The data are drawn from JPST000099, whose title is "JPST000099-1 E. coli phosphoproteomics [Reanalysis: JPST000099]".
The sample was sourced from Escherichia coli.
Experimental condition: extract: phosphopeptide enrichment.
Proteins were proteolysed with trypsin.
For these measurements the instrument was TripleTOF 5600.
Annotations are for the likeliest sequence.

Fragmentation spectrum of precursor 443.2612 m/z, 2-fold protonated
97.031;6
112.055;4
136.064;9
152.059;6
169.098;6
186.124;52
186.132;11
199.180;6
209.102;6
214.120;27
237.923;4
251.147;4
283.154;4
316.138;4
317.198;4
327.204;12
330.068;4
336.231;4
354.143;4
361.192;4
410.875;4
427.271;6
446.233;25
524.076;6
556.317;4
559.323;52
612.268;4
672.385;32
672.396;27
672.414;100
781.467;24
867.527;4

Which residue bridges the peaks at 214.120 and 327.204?
That is a gap of 113.084, so it matches leucine or isoleucine (L/I) (residue mass 113.084).

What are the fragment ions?
| m/z | ion |
|---|---|
| 317.198 | y3 +AAR |
| 446.233 | y4 +E |
| 559.323 | y5 +I |
| 672.396 | y6 +L |
| 214.120 | b2 +NV |
| 327.204 | b3 +L |
| 186.124 | a2 |

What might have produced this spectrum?
NVLIEAAR
Estimated probability: 98%

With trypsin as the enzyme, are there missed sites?
No.

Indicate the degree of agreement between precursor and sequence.
Calc. m/z 443.2613, error -0.1 ppm.